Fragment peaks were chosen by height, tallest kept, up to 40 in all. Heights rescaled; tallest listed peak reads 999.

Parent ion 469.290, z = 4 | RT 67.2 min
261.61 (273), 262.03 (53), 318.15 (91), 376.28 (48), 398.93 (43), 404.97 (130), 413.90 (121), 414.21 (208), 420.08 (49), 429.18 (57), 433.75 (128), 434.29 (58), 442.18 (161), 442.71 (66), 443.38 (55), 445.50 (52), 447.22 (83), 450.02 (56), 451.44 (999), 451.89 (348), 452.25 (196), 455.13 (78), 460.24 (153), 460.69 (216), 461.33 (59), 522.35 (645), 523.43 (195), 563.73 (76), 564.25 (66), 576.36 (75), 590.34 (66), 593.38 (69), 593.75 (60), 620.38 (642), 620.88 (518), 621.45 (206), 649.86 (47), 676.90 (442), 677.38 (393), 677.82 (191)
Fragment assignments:
- y1 +K[TMTpro], 451.44
- y2 +A, 522.35
- y2^2, 261.61
- y3^2 +I, 318.15
- y8^2, 593.38
- y9^2 +L, 649.86
- y9^3, 433.75
- b1 +[TMTpro]-A, 376.28
- b2 +A, 447.22
- b3 +E, 576.36
- b9^2, 620.38
- b10^2 +I, 676.90
- y2 M+1, 523.43
Potential peptides:
  [TMTpro]-AAELTAHQLIAK[TMTpro] [near certain]
Elemental formula: C72[13C]14H146N18[15N]4O23
Calculated monoisotopic mass: 1873.1282 Da
Intensity explained: 50%
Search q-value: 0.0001
Protein's organism: Streptomyces formicae
Observed mass: 1873.131 Da

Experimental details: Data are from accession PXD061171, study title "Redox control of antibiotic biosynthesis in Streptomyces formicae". The biological source of the sample is Streptomyces formicae. Sample details: material: whole-cell biomass; medium: SFM agar; time: 5 days growth. The peptides result from digestion with trypsin. Fragment spectra were generated by CID and measured on Orbitrap Eclipse. MS2 resolution: low (0.5 m/z tolerance).